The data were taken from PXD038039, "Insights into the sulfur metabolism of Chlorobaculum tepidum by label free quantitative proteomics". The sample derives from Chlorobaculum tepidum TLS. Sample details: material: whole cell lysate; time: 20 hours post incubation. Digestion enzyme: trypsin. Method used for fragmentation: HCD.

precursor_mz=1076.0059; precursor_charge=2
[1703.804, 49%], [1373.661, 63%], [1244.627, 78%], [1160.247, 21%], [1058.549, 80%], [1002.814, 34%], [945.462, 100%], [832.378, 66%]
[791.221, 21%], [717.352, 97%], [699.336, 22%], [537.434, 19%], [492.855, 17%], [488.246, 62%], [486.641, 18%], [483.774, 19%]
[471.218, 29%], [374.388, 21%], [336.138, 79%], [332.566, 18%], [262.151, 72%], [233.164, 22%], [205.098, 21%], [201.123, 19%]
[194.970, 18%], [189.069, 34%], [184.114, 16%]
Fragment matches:
| m/z | ion |
|---|---|
| 262.151 | y2 +SR |
| 488.246 | y4 +PE |
| 717.352 | y6 +QT |
| 832.378 | y7 +D |
| 945.462 | y8 +L |
| 1058.549 | y9 +I |
| 1244.627 | y10 +W |
| 1373.661 | y11 +E |
| 189.069 | b2 +MG |
| 336.138 | b3 +F |
| 471.218 | y4-NH3 |
| 699.336 | y6-H2O |
| 205.098 | internal GF |
Possible peptides:
- MGFIDDVEWILDQTPESR 0.99
Modifications: none
Molecular formula: C95H143N23O32S
Calculated mass: 2149.9990 Da
Precursor mass error: -0.8 ppm
Cleavages seen: 10 of 17
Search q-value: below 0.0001
Neutral mass: 2149.997 Da
Order not shown by the fragments: M1-G2, I4-V7, Q13-T14, P15-E16, S17-R18